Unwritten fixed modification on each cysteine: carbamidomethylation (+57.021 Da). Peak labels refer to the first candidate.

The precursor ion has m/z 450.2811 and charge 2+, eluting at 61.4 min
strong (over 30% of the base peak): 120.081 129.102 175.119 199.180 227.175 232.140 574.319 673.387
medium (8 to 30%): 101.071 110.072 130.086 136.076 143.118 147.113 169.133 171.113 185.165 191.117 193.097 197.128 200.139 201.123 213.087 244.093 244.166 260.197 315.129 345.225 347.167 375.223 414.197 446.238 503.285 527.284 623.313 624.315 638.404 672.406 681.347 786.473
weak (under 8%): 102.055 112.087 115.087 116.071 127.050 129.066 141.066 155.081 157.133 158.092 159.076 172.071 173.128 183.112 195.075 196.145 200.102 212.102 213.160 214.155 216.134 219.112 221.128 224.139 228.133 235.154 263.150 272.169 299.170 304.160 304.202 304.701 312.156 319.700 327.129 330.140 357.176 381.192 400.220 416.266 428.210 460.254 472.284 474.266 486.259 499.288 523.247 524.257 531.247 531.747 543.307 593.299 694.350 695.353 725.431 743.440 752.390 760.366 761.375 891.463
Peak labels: 147.113 -> y1; 260.197 -> y2; 375.223 -> y3; 503.285 -> y4; 574.319 -> y5; 673.387 -> y6; 786.473 -> y7; 227.175 -> b2; 129.102 -> y1-H2O; 130.086 -> y1-NH3; 486.259 -> y4-NH3; 199.180 -> a2; 299.170 -> int VAQ; 315.129 -> int AQD; 357.176 -> int QDI; 414.197 -> int VAQD; 428.210 -> int AQDI; 101.071 -> imm(Q)
Peptide: ILVAQDIK
Certainty: near certain
Other candidates: none
PTMs: none; Elemental formula: C41H74N10O12; Precursor mass error: -1.2 ppm; From protein: Claudin-13 (Cldn13, Q9Z0S4); Position in protein: 70-77; Order not shown by the fragments: none

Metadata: The origin of the sample is Mus musculus. Sample conditions: genotype: wild type; material: lung; extract: integral membrane fraction (carbonate-extracted); time: adult. Proteins were subjected to digestion with trypsin.